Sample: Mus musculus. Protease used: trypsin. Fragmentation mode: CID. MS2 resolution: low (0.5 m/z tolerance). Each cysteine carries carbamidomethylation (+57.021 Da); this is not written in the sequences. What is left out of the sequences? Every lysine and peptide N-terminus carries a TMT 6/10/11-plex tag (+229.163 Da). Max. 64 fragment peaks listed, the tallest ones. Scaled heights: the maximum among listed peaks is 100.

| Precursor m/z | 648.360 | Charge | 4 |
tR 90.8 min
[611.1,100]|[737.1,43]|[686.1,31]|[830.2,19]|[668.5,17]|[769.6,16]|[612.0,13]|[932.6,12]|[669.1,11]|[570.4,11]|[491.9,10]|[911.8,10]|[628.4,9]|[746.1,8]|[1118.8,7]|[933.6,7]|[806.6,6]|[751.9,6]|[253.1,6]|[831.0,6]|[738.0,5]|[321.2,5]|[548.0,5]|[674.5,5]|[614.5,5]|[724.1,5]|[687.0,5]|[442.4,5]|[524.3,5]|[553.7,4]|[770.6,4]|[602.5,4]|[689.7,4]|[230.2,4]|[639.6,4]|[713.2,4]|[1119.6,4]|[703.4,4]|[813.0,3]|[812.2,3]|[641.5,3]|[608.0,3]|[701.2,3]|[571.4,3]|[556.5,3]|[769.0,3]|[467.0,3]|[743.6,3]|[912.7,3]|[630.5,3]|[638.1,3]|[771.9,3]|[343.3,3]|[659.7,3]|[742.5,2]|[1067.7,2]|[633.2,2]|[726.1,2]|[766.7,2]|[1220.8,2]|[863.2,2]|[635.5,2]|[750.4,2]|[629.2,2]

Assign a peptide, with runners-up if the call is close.
LVQAQYWHDPIKESVYR
Confidence: 0.99

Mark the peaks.
ion	m/z
b_1	343.3
b_2	442.4
y_10^3	491.9
y_4	524.3
b_3	570.4
b_3 iso1	571.4
y_8^2	611.1
b_8^2	628.4
y_5-H2O	635.5
b_4	641.5
y_9^2	668.5
b_9^2	686.1
y_10^2	737.1
b_5	769.6
b_5 iso1	770.6
y_11^2	830.2
y_12^2	911.8
b_6	932.6
b_6 iso1	933.6
b_7	1118.8
b_7 iso1	1119.6
y_8	1220.8